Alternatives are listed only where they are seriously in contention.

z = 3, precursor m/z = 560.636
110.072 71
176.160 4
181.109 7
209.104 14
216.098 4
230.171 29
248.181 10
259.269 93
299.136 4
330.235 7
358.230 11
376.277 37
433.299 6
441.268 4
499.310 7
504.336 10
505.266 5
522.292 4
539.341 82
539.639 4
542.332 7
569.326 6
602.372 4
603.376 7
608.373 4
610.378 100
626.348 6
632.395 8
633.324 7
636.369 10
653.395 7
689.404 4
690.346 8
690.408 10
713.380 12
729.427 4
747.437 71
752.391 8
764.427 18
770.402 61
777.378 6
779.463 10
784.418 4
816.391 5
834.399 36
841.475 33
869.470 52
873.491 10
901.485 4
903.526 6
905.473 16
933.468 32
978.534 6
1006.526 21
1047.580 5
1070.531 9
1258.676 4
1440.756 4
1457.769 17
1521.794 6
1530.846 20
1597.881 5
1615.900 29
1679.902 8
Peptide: (+229.16)-QM(+15.99)QGSGVHAYK(+229.16), probability 0.99
Formula: C67[13C]8H120N18[15N]2O21S | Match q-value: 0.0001 | Species: Bacillus subtilis | Precursor neutral mass: 1678.886 Da | Residues whose order the peaks leave open: none
Ion assignments: 610.378 is y3 | 539.341 is y2 | 747.437 is y4 | 110.072 is imm(H) | 770.402 is b6-CH4SO | 869.470 is b7-CH4SO | 376.277 is y1 | 834.399 is b6 | 933.468 is b7 | 230.171 is intact tag | 1006.526 is b8-CH4SO | 905.473 is a7 | 209.104 is int(HA) | 713.380 is b5-CH4SO | 358.230 is b1 | 1070.531 is b8 | 1679.902 is parent | 690.346 is b4 | 181.109 is int(HA-CO) | 633.324 is b3 | 330.235 is a1 | 777.378 is b5 | 569.326 is b3-CH4SO | 626.348 is b4-CH4SO | 903.526 is y6 | 505.266 is b2 | 816.391 is b6-H2O | 1047.580 is y8 | 1258.676 is y10-CH4SO | 441.268 is b2-CH4SO | 729.427 is y4-H2O

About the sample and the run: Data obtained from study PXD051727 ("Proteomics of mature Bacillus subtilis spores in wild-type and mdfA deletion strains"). The biological source of the sample is Bacillus subtilis PY79. Proteolytic enzyme: trypsin. Source instrument: Orbitrap Fusion.